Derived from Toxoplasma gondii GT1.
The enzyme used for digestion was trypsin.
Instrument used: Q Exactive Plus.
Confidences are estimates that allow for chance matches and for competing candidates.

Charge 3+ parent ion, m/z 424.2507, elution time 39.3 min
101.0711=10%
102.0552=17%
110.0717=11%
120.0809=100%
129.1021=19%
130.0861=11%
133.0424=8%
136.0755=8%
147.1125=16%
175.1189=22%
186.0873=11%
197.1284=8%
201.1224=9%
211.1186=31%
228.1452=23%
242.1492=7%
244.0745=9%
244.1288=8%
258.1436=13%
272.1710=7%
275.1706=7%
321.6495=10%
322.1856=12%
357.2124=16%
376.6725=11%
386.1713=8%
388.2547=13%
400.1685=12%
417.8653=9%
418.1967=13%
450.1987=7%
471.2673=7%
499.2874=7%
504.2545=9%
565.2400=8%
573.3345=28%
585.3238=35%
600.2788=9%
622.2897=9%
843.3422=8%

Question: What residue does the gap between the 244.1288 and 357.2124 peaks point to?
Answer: The spacing of 113.0836 matches leucine or isoleucine (L/I), whose residue mass is 113.0841.

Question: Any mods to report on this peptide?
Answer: No, nothing to report.

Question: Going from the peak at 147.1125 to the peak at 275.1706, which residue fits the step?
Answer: The gap comes to 128.0581. The residue that fits is glutamine (Q), residue mass 128.0586.

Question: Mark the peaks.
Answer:
Q immonium	101.0711
y1-H2O	129.1021
y1-NH3	130.0861
y1	147.1125
b2	244.1288
y2-NH3	258.1436
y2	275.1706
b3	357.2124
y3	388.2547
y4-NH3	499.2874
y5	573.3345
b5	585.3238

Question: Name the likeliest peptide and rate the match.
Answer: KDILDLGQLQK, 0.99